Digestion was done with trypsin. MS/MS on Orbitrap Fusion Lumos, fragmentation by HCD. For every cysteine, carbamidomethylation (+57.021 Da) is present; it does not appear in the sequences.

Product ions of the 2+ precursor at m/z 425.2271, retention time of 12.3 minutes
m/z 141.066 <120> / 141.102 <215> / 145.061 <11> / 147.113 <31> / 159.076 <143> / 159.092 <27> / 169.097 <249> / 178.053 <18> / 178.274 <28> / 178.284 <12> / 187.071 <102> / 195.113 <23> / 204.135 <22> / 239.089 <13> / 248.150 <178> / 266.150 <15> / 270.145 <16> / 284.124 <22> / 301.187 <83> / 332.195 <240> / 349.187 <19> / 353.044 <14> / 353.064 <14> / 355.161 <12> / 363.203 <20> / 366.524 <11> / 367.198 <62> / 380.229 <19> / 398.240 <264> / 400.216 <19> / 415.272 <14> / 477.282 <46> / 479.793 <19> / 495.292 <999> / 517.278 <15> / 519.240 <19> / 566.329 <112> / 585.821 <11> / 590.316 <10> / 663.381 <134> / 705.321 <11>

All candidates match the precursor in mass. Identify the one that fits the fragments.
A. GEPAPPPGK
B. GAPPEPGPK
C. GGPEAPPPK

Candidate A.

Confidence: 0.99
Fragment matches: 147.113 [y(1)], 204.135 [y(2)], 301.187 [y(3)], 398.240 [y(4)], 495.292 [y(5)], 248.150 [y(5)++], 566.329 [y(6)], 663.381 [y(7)], 332.195 [y(7)++], 187.071 [b(2)], 284.124 [b(3)], 355.161 [b(4)], 380.229 [y(4)-H2O], 159.076 [a(2)], 141.102 [PA-CO internal], 169.097 [PA internal], 195.113 [PP internal], 266.150 [PAP internal], 349.187 [PPPG internal], 363.203 [PAPP internal], 517.278 [PAPPPG internal]